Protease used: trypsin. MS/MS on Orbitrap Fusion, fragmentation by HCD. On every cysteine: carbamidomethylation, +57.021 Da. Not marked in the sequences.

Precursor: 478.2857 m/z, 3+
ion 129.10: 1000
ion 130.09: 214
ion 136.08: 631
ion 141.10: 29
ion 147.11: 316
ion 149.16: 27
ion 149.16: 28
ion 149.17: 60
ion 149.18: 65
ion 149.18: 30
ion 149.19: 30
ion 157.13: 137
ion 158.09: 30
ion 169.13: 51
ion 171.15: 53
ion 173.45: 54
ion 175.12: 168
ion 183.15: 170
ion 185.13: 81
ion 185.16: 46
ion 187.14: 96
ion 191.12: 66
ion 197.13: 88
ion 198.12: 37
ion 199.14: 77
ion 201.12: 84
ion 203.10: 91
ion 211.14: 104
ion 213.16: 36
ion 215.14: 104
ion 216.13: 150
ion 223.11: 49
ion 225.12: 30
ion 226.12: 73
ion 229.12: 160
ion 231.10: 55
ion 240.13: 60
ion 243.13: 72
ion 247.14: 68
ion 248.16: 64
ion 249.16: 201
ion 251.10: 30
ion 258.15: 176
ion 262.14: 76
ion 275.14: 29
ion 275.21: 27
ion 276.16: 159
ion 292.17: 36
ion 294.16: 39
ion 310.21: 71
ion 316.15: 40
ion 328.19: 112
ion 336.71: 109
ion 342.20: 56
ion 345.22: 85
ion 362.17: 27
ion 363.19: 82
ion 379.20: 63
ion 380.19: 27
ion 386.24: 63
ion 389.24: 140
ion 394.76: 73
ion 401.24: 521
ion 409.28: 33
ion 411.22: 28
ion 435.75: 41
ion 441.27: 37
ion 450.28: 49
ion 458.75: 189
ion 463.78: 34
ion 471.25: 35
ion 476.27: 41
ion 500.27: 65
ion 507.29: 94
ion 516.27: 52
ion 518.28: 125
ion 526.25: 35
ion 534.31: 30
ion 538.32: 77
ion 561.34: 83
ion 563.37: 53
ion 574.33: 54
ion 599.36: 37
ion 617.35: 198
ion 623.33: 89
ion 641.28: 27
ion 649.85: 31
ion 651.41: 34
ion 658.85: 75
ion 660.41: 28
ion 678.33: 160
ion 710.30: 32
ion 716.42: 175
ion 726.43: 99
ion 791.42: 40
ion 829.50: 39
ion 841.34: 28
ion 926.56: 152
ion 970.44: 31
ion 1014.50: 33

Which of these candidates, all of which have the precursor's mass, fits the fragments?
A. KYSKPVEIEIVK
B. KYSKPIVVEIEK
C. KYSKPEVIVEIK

Candidate B.

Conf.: 99%
Interpreted peaks:
  129.10 y1-H2O+
  130.09 y1-NH3+
  136.08 immonium Y
  147.11 y1+
  258.15 y2-H2O+
  275.14 b2-NH3+
  276.16 y2+
  292.17 b2+
  294.16 b5-NH3++
  310.21 int. PIV
  328.19 int. VVE
  342.20 int. VEI
  362.17 b3-NH3+
  379.20 b3+
  389.24 y3+
  409.28 int. PIVV
  441.27 int. IVVE
  463.78 y8++
  471.25 int. VEIE
  500.27 y4-H2O+
  507.29 b4+
  518.28 y4+
  538.32 int. PIVVE
  617.35 y5+
  651.41 int. PIVVEI
  716.42 y6+
  829.50 y7+
  926.56 y8+